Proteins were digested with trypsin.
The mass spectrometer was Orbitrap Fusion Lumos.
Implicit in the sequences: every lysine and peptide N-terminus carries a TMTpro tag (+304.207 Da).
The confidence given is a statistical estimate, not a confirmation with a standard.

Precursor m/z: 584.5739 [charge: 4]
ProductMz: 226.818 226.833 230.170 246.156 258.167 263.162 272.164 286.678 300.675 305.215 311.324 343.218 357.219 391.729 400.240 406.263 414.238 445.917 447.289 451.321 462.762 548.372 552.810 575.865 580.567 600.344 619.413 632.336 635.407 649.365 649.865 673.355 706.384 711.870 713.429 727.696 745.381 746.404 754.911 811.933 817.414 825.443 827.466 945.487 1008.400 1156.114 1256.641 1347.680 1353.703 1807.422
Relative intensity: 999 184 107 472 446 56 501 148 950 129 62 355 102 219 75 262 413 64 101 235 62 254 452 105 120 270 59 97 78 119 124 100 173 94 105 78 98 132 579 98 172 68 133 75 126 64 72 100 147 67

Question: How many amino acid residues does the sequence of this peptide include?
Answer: The peptide has 15 residues.

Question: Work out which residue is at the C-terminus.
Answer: Arginine [R].

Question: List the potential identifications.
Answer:
1. THGLNPNNLNKYDAR (0.99)

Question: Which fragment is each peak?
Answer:
b3(2+) 300.675
y10(2+) 754.911
b2(2+) 272.164
y2 246.156
b5(2+) 414.238
b3 600.344
b1 406.263
y9(2+) 706.384
b5 827.466
y10-17(2+) 746.404
tag ion 305.215
y8(2+) isotope 649.865
y8(2+) 649.365
b4 713.429
b4(2+) 357.219
y11(2+) 811.933
NKYD internal 825.443
b6(2+) 462.762
b2-18(2+) 263.162

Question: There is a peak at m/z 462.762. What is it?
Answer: At m/z 462.762: b6(2+), corresponding to the first 6 residues (THGLNP), charge 2+.

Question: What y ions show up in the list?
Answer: y2, y8, y9, y10 and y11.

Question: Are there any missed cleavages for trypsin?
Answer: missed=1; after K11.

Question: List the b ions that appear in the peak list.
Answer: b1, b2, b3, b4, b5 and b6.